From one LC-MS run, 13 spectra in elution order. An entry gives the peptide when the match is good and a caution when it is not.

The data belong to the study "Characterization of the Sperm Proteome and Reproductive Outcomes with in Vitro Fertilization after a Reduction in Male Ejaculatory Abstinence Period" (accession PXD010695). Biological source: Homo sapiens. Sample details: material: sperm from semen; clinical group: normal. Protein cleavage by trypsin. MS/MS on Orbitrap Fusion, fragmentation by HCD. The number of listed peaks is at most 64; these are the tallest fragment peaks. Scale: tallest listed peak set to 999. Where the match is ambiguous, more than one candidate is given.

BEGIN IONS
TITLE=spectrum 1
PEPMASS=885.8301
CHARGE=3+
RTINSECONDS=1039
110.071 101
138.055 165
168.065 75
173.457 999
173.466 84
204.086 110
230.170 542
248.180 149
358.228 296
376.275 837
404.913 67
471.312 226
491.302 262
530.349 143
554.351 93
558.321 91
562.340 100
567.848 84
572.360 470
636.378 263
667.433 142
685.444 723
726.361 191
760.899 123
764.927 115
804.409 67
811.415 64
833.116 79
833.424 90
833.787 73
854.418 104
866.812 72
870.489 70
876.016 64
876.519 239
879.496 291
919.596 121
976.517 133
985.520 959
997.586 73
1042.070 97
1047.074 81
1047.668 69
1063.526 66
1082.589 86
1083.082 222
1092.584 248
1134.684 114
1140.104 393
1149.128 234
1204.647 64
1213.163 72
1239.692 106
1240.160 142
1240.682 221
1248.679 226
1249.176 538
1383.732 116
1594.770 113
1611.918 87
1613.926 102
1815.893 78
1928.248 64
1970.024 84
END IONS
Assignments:
imm H: 110.071
cleaved tag: 230.170
b1+: 358.228
y1+: 376.275
b2+: 471.312
y2+: 491.302
b3-H2O+: 554.351
y3+: 562.340
y6++: 567.848
b3+: 572.360
y7++: 636.378
b4-H2O+: 667.433
b4+: 685.444
b11++: 760.899
y9++: 764.927
b12++: 804.409
p-H2O+++: 879.496
y4+: 919.596
y13-H2O++: 976.517
y13++: 985.520
b7+: 997.586
y14++: 1042.070
b14++: 1047.074
b15++: 1082.589
b15++ isotope: 1083.082
y15++: 1092.584
y6+: 1134.684
b16++: 1140.104
y16++: 1149.128
b10+: 1383.732
y13+: 1970.024
Ranked matches:
1. (tmt)-QITIPSQEQEHSQK(tmt)AN(deam)K(tmt) selected as M+1 (good)
Modifications: a TMT 6/10/11-plex tag on the N-terminus, a TMT 6/10/11-plex tag on K14, deamidation on N16 and a TMT 6/10/11-plex tag on K17
Formula: C106[13C]12H195N28[15N]3O37
Protein match: Semenogelin-1 (SEMG1, P04279)

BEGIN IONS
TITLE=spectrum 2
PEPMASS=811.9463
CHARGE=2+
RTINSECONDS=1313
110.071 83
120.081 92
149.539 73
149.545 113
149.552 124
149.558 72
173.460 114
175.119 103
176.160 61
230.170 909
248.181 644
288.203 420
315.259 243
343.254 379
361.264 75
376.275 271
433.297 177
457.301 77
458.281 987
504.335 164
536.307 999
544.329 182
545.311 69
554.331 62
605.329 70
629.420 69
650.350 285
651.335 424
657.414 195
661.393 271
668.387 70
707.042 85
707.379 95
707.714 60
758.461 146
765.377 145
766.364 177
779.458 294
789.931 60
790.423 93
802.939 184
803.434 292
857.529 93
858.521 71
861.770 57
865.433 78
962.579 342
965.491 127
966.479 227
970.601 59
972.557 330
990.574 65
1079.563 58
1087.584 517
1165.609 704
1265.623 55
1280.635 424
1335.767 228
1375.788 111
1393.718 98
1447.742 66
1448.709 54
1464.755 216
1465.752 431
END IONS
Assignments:
cleaved tag: 230.170
a1+: 315.259
b1+: 343.254
y1+: 376.275
b2+: 457.301
y2+: 536.307
b3+: 544.329
a4+: 629.420
y3+: 651.335
b4+: 657.414
b5+: 758.461
y4+: 766.364
p-H2O++: 802.939
p-NH3++: 803.434
b6+: 857.529
y5+: 865.433
y6+: 966.479
b7+: 972.557
y7+: 1079.563
b8+: 1087.584
y9+: 1280.635
Ranked matches:
1. (tmt)-INSITVDN(deam)C(cam)K(tmt) (firm)
Modifications: a TMT 6/10/11-plex tag on the N-terminus, deamidation on N8, carbamidomethylation on C9 and a TMT 6/10/11-plex tag on K10
Formula: C63[13C]8H121N15[15N]2O23S
Protein match: Adenylyl cyclase-associated protein 1 (CAP1, Q01518)

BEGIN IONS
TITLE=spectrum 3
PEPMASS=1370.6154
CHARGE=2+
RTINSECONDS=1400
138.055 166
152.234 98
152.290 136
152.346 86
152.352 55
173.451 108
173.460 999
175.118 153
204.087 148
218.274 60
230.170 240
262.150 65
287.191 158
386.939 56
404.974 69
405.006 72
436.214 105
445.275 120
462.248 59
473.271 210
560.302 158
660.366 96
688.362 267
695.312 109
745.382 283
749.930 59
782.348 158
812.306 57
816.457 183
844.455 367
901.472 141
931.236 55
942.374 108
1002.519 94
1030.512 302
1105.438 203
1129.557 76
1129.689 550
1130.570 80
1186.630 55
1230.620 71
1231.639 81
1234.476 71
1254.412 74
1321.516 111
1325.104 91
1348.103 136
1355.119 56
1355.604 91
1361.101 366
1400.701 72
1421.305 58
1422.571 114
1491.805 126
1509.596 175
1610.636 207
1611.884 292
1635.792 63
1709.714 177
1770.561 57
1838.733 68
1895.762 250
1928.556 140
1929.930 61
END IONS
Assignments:
y1+: 175.118
cleaved tag: 230.170
y2+: 262.150
b1+: 287.191
y4+: 436.214
a2+: 445.275
b2+: 473.271
b3+: 560.302
a4+: 660.366
b4+: 688.362
y6+: 695.312
b5+: 745.382
y7+: 782.348
a6+: 816.457
b6+: 844.455
b7+: 901.472
y8+: 942.374
a8+: 1002.519
b8+: 1030.512
y9+: 1105.438
b10+: 1230.620
y10+: 1234.476
y11+: 1321.516
p-H2O++: 1361.101
b12-H2O+: 1400.701
y12+: 1422.571
y13+: 1509.596
y14+: 1610.636
y15+: 1709.714
y16+: 1838.733
y17+: 1895.762
Ranked matches:
1. (tmt)-GWSQGVGEVTSTSEYC(cam)SC(cam)VSSSR selected as M+1 (firm)
Modifications: a TMT 6/10/11-plex tag on the N-terminus, carbamidomethylation on C16 and carbamidomethylation on C18
Formula: C109[13C]4H176N31[15N]O43S2
Protein match: Protein FAM170A (FAM170A, A1A519)

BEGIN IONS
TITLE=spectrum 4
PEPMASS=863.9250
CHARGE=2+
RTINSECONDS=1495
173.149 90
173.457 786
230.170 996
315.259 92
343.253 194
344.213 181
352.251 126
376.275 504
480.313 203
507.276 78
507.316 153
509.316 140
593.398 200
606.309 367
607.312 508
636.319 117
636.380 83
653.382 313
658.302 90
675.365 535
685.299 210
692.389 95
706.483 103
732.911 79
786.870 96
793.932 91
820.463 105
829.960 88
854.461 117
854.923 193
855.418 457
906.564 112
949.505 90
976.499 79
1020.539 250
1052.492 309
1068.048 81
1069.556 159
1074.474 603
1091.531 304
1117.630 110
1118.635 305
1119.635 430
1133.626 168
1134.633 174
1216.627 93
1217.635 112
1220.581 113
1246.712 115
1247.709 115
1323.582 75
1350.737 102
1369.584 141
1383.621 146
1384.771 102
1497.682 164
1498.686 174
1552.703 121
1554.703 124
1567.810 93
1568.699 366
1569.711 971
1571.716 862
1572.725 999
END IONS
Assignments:
cleaved tag: 230.170
b1+: 344.213
y1+: 376.275
b2+: 507.276
b3+: 636.319
y3+: 653.382
p-H2O++: 854.923
p-NH3++: 855.418
b7+: 1074.474
y7+: 1091.531
y8+: 1220.581
Ranked matches:
1. (tmt)-NYEGMIDNYK(tmt) with a sodium ion in place of a proton (+21.982 Da); the site is not settled (good)
Protein match: Outer dense fiber protein 2 (ODF2, Q5BJF6)

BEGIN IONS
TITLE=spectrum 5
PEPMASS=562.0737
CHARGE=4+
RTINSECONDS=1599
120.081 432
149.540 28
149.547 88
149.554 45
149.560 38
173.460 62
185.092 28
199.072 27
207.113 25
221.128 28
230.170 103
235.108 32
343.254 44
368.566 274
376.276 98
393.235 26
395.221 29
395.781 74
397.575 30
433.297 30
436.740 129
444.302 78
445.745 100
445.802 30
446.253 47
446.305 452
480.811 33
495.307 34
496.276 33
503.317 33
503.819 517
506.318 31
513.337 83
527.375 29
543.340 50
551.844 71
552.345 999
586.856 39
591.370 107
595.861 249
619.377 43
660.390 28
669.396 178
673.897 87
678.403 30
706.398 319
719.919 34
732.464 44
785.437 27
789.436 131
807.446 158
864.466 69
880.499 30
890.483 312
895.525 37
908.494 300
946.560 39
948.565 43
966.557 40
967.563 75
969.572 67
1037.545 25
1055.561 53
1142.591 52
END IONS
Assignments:
imm F: 120.081
int. SP: 185.092
int. FS-CO: 207.113
cleaved tag: 230.170
int. FS: 235.108
b1+: 343.254
y6+++: 368.566
y1+: 376.276
y3++: 395.781
y7+++: 397.575
b2+: 444.302
y4++: 446.305
y5-NH3++: 495.307
y5++: 503.819
y6-H2O++: 543.340
y6++: 552.345
y7-H2O++: 586.856
b3+: 591.370
y7++: 595.861
y8-H2O++: 660.390
y8++: 669.396
a4+: 678.403
b4+: 706.398
y9++: 719.919
b5-H2O+: 789.436
b5+: 807.446
a6+: 880.499
b6-H2O+: 890.483
b6+: 908.494
b7-H2O+: 1037.545
b7+: 1055.561
b8+: 1142.591
Ranked matches:
1. (tmt)-LTFDTTFSPN(deam)TGK(tmt)K(tmt) (firm)
Modifications: a TMT 6/10/11-plex tag on the N-terminus, deamidation on N10, a TMT 6/10/11-plex tag on K13 and a TMT 6/10/11-plex tag on K14
Formula: C94[13C]12H168N19[15N]3O30
Protein match: Non-selective voltage-gated ion channel VDAC2 (VDAC2, P45880)

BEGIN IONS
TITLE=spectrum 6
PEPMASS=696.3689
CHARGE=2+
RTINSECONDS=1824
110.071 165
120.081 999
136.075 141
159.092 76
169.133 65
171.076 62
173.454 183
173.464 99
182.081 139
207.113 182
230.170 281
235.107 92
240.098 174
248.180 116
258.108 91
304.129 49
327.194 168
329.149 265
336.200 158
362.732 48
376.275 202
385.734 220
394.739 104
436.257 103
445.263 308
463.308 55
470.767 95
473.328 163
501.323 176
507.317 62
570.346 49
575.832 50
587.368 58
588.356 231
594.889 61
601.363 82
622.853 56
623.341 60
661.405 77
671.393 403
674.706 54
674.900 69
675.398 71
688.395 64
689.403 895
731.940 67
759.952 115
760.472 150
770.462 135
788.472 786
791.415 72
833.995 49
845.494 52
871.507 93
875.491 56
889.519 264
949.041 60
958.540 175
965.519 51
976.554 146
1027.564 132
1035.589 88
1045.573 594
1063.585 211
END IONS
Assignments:
imm F: 120.081
imm Y: 136.075
y1+: 182.081
int. SF-CO: 207.113
cleaved tag: 230.170
int. SF: 235.107
y2+: 329.149
a3+: 473.328
b3+: 501.323
b4-H2O+: 570.346
b4+: 588.356
a5+: 661.405
b5-H2O+: 671.393
b5+: 689.403
a6+: 760.472
b6-H2O+: 770.462
b6+: 788.472
b7-H2O+: 871.507
b7+: 889.519
b8-H2O+: 958.540
b8+: 976.554
a9+: 1035.589
b9-H2O+: 1045.573
b9+: 1063.585
Ranked matches:
1. (tmt)-TGLSTVTSSFY (firm)
Modifications: a TMT 6/10/11-plex tag on the N-terminus
Formula: C60[13C]4H99N12[15N]O21
Protein match: Centrosome-associated protein ALMS1 (ALMS1, Q8TCU4)
Termini: one end was not made by the enzyme

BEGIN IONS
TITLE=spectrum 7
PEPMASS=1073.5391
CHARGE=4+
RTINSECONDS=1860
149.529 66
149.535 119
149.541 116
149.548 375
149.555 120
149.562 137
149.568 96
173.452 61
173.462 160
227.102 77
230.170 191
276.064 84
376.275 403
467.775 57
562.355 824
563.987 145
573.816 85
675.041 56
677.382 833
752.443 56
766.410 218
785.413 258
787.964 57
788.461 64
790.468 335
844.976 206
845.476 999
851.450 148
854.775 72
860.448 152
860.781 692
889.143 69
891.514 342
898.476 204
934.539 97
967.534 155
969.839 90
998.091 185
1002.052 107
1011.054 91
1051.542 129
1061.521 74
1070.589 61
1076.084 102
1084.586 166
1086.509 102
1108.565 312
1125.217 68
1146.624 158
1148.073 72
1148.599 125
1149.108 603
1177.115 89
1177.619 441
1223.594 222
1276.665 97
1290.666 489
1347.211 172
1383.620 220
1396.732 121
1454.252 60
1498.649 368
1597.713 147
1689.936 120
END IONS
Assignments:
int. EP: 227.102
cleaved tag: 230.170
int. DC(cam): 276.064
y1+: 376.275
b4++: 467.775
y2+: 562.355
b9+++: 563.987
b6++: 573.816
y3+: 677.382
b7++: 752.443
b14+++: 766.410
b15+++: 785.413
b8++: 787.964
b8++ isotope: 788.461
y4+: 790.468
b9++: 845.476
b17+++: 860.781
y5+: 891.514
b18+++: 898.476
b4+: 934.539
b11++: 967.534
b20+++: 969.839
b12-H2O++: 1002.052
b12++: 1011.054
y6+: 1051.542
b22+++: 1061.521
b13++: 1084.586
y7+: 1108.565
b6+: 1146.624
b14++: 1149.108
b15++: 1177.619
y8+: 1223.594
b17++: 1290.666
b18++: 1347.211
y9+: 1383.620
b19++: 1396.732
b20++: 1454.252
y10+: 1498.649
y11+: 1597.713
b9+: 1689.936
Ranked matches:
1. (tmt)-MK(tmt)SEPDK(tmt)ADPFSFEGPEIVDC(cam)DGC(cam)TIDWK(tmt) selected as M+1 (firm)
Modifications: a TMT 6/10/11-plex tag on the N-terminus, a TMT 6/10/11-plex tag on K2, a TMT 6/10/11-plex tag on K7, carbamidomethylation on C21, carbamidomethylation on C24 and a TMT 6/10/11-plex tag on K29
Formula: C178[13C]16H297N39[15N]4O59S3
Protein match: Nucleosome assembly protein 1-like 4 (NAP1L4, Q99733)

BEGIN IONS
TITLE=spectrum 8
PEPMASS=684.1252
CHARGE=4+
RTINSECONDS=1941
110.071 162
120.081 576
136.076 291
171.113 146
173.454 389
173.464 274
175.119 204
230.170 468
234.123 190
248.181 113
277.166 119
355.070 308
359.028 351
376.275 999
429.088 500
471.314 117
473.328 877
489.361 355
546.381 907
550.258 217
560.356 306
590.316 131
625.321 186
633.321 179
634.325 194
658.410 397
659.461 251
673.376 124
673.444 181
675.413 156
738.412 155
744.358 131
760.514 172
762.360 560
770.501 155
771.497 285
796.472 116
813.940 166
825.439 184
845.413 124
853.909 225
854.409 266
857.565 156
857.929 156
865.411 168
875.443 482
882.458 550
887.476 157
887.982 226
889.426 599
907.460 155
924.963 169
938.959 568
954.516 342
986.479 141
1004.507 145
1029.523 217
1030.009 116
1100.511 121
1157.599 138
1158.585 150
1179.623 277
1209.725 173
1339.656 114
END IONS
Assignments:
imm H: 110.071
cleaved tag: 230.170
y1+: 376.275
y2+: 489.361
y3+: 546.381
y4+: 659.461
y5+: 760.514
b12++: 853.909
b12++ isotope: 854.409
y6+: 857.565
b13++: 889.426
b14++: 938.959
y15-NH3++: 954.516
Ranked matches:
1. (tmt)-M(ox)MITSQDVLHSW(diox)AVPTLGLK(tmt) (speculative)
2. (tmt)-M(ox)M(diox)ITSQDVLHSWAVPTLGLK(tmt) (speculative)
3. (tmt)-MM(ox)ITSQDVLHSW(diox)AVPTLGLK(tmt) (speculative)

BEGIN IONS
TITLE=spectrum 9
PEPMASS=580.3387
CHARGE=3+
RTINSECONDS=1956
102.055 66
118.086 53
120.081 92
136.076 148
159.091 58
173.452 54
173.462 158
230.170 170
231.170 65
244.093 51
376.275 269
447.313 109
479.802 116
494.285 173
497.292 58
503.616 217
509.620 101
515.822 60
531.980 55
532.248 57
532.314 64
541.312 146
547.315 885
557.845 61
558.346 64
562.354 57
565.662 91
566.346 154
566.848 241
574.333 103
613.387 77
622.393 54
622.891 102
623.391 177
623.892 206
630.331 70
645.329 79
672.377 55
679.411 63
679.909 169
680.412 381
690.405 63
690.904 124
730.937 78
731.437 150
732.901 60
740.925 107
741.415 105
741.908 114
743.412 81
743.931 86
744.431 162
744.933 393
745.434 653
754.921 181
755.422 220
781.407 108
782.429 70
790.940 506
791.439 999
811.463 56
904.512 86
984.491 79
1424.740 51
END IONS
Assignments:
imm E: 102.055
y1+: 118.086
cleaved tag: 230.170
y2+: 231.170
b4++: 479.802
p-H2O+++: 574.333
b7-H2O++: 613.387
b7++: 622.393
b8++: 679.411
y10++: 690.904
b9++: 754.921
b9++ isotope: 755.422
y7+: 781.407
b10++: 811.463
Ranked matches:
1. (tmt)-EK(tmt)LEATINELV plus a sodium ion in place of a proton (+21.982 Da), site not determined (tentative)

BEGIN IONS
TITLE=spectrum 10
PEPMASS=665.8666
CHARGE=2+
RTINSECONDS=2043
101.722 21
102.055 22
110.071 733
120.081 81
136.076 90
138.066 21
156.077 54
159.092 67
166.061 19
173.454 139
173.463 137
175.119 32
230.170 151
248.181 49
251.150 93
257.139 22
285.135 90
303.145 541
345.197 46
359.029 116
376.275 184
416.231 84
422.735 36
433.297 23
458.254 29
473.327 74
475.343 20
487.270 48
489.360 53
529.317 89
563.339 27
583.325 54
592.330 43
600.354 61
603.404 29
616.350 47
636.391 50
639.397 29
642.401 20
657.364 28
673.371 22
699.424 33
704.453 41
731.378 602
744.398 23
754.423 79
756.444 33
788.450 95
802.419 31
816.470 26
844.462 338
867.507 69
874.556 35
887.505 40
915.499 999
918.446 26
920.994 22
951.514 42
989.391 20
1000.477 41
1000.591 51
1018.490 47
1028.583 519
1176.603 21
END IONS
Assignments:
imm H: 110.071
imm F: 120.081
cleaved tag: 230.170
int. LH: 251.150
y2-H2O+: 285.135
y2+: 303.145
b1+: 345.197
b2+: 416.231
y8++: 458.254
y4+: 487.270
b3+: 529.317
b9++: 583.325
y5+: 600.354
b4+: 616.350
b5+: 731.378
a6+: 816.470
b6+: 844.462
a7+: 887.505
b7+: 915.499
a8+: 1000.591
b8+: 1028.583
Ranked matches:
1. (tmt)-DALSDLALHF (firm)
Modifications: a TMT 6/10/11-plex tag on the N-terminus
Formula: C58[13C]4H96N13[15N]O18
Protein match: T-complex protein 1 subunit delta (CCT4, P50991)
Termini: one end was not made by the enzyme

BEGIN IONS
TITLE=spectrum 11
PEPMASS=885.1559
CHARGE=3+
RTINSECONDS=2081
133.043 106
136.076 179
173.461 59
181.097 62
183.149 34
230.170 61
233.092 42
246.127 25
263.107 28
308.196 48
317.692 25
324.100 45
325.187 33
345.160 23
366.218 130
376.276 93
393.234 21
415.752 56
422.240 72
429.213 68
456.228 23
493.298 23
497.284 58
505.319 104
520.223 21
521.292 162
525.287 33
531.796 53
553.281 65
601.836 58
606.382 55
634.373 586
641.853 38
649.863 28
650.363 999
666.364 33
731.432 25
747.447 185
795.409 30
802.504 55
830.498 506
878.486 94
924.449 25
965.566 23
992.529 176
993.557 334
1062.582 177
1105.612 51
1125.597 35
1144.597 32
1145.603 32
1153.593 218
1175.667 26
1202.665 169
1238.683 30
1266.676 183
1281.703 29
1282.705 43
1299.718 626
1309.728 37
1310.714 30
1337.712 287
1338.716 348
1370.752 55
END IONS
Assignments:
imm C(cam): 133.043
imm Y: 136.076
cleaved tag: 230.170
int. YC(cam): 324.100
int. PIN: 325.187
int. C(cam)LA: 345.160
y1+: 376.276
b1+: 393.234
int. PINM: 456.228
a2+: 493.298
y2+: 505.319
int. PVYC(cam): 520.223
b2+: 521.292
y8++: 601.836
a3+: 606.382
b3+: 634.373
b4+: 731.432
y4+: 747.447
a5+: 802.504
b5+: 830.498
y5+: 878.486
a6+: 965.566
y6+: 992.529
b6+: 993.557
y7+: 1105.612
a7+: 1125.597
b7+: 1153.593
y8+: 1202.665
a8+: 1238.683
b8+: 1266.676
b9+: 1337.712
b9+ isotope: 1338.716
Ranked matches:
1. (tmt)-YQLPVYC(cam)LAP(ox)PINMIEEK(tmt) selected as M+1 (good)
Modifications: a TMT 6/10/11-plex tag on the N-terminus, carbamidomethylation on C7, oxidation on P10 and a TMT 6/10/11-plex tag on K18
Formula: C116[13C]8H196N24[15N]2O33S2
Protein match: Ubiquitin domain-containing protein 2 (UBTD2, Q8WUN7)

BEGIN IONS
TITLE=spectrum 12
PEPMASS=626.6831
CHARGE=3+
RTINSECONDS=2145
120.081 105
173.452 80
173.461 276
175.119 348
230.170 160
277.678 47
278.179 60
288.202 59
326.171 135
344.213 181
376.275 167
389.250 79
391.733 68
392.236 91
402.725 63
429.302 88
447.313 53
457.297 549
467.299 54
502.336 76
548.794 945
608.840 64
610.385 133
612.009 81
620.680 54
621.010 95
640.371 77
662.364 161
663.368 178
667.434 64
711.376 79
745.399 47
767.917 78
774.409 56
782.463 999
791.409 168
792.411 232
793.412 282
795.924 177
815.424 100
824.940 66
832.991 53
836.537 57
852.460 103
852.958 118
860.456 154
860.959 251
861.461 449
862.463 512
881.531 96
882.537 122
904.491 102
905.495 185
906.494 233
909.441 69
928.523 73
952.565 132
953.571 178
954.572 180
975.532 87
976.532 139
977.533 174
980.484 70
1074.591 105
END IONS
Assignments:
y1+: 175.119
cleaved tag: 230.170
y2+: 288.202
int. PLD: 326.171
b1+: 344.213
y3+: 389.250
a2+: 429.302
b2+: 457.297
y4+: 502.336
y9++: 548.794
p-H2O+++: 620.680
p-NH3+++: 621.010
y5+: 662.364
b4+: 667.434
y12++: 711.376
y13++: 767.917
b5+: 782.463
b6+: 881.531
y7-NH3+: 909.441
b7+: 952.565
y8-NH3+: 980.484
Ranked matches:
1. (tmt)-NLPLDVAIEC(cam)LTLR and a sodium ion in place of a proton (+21.982 Da), position not fixed by the fragments (good)
Protein match: Tektin-2 (TEKT2, Q9UIF3)

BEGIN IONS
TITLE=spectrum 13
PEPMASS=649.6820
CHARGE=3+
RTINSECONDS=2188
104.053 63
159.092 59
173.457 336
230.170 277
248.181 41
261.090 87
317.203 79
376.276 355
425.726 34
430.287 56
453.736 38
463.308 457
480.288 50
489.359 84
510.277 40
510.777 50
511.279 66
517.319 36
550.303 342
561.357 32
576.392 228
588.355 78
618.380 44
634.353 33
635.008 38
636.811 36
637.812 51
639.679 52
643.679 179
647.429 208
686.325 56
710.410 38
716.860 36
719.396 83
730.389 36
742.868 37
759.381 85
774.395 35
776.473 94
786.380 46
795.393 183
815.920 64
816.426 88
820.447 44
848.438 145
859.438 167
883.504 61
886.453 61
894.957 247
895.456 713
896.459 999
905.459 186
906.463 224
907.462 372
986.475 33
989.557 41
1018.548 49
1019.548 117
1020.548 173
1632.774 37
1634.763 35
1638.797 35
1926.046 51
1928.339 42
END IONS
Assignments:
imm M: 104.053
cleaved tag: 230.170
b1+: 317.203
y1+: 376.276
b2+: 430.287
y2+: 463.308
b3+: 517.319
y8++: 550.303
y3+: 576.392
b4+: 588.355
p-H2O+++: 643.679
y4+: 647.429
b5+: 719.396
y12++: 759.381
y13++: 815.920
y13++ isotope: 816.426
a6+: 820.447
b6+: 848.438
b7+: 905.459
b8+: 1018.548
Ranked matches:
1. (tmt)-SISAMEGIMEALSK(tmt) plus a sodium ion in place of a proton (+21.982 Da), site not determined (good)
Protein match: Dynein axonemal heavy chain 17 (DNAH17, Q9UFH2)